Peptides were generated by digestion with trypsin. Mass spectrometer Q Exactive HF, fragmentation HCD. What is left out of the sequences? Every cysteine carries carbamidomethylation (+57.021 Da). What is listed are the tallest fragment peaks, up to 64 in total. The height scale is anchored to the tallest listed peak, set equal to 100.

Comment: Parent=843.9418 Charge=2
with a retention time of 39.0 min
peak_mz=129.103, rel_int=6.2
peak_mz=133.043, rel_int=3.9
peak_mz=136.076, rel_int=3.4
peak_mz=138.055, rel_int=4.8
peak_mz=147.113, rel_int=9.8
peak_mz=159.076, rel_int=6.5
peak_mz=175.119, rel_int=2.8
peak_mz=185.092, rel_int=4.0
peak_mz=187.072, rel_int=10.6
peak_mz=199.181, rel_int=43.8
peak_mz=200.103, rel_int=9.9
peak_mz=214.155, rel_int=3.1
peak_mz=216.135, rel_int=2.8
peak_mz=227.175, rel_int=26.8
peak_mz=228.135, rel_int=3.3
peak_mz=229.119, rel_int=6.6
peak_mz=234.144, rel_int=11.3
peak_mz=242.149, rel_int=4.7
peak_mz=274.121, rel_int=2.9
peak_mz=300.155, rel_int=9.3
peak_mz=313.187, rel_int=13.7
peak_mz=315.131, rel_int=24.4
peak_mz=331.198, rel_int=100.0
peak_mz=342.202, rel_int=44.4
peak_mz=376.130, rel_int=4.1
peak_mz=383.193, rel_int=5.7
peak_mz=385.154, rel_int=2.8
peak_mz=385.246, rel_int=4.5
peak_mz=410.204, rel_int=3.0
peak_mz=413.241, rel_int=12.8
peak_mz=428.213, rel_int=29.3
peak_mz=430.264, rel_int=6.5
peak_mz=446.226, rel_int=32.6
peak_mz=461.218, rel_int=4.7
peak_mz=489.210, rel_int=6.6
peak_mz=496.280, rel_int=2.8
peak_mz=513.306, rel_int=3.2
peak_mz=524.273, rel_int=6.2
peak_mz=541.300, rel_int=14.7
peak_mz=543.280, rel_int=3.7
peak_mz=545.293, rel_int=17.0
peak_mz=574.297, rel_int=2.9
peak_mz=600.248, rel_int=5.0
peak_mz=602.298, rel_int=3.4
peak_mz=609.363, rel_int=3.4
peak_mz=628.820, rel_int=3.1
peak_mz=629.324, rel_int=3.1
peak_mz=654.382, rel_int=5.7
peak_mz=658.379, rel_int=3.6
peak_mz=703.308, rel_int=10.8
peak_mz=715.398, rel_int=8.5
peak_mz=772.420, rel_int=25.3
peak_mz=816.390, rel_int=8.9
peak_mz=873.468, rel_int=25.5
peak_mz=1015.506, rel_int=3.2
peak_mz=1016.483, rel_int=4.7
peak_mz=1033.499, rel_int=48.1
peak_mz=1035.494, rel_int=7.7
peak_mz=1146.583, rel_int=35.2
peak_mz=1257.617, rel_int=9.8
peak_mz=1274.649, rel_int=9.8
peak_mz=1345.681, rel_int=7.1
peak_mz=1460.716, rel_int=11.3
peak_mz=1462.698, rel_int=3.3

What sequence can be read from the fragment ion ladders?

The precursor sits at m/z 843.9418 with charge 2+, so the neutral mass is 1685.869 Da.

Take water plus a proton (19.018) as the start and read the y series from the C-terminus:
y1 147.113: +128.095 = K
y2 234.144: +87.031 = S
y3 331.198: +97.054 = P
y4 446.226: +115.028 = D
y5 545.293: +99.067 = V
y6 658.379: +113.086 = L/I
y7 715.398: +57.019 = G
y8 772.420: +57.022 = G
y9 873.468: +101.048 = T
y10 1033.499: +160.031 = C(+57.02)
y11 1146.583: +113.084 = L/I
y12 1274.649: +128.066 = Q
y13 1345.681: +71.032 = A
y14 1460.716: +115.035 = D
Intact peptide (MH+) less the final y ion: 226.16 = a mass that would fit L/I + L/I

b ladder (N-terminus first), start = proton (1.007):
b2 227.175: +226.168 = a mass that would fit L/I + L/I
b3 342.202: +115.027 = D
b4 413.241: +71.039 = A
b5 541.300: +128.059 = Q
b6 654.382: +113.082 = L/I

These singly charged ions give only part of the sequence: <226.168>DAQLCTGGLVDPSK. Mass does not tell L from I, so L stands for either.

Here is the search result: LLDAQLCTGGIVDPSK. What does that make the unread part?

226.168 = LL (calculated 226.168)
Calculated mass 1685.866 Da; observed 1685.869 Da.

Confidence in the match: confident
Fragment ions: y1-H2O = 129.103, imm C(cam) = 133.043, y1 = 147.113, internal-TG = 159.076, internal-PS = 185.092, internal-DA = 187.072, a2 = 199.181, internal-AQ = 200.103, internal-QL-CO = 214.155, y2-H2O = 216.135, b2 = 227.175, internal-GGI = 228.135, internal-LD = 229.119, y2 = 234.144, internal-QL = 242.149, internal-LC = 274.121, internal-LDA = 300.155, y3-H2O = 313.187, internal-DAQ = 315.131, y3 = 331.198, b3 = 342.202, internal-CTGG = 376.130, a4 = 385.246, b4 = 413.241, y4-H2O = 428.213, y4 = 446.226, a5 = 513.306, b5-NH3 = 524.273, b5 = 541.300, y5 = 545.293, y12-H2O 2+ = 628.820, y12-H2O 2+ 13C = 629.324, b6 = 654.382, y6 = 658.379, y7 = 715.398, y8 = 772.420, y9 = 873.468, y10 = 1033.499, y11 = 1146.583, y12-NH3 = 1257.617, y12 = 1274.649, y13 = 1345.681, y14 = 1460.716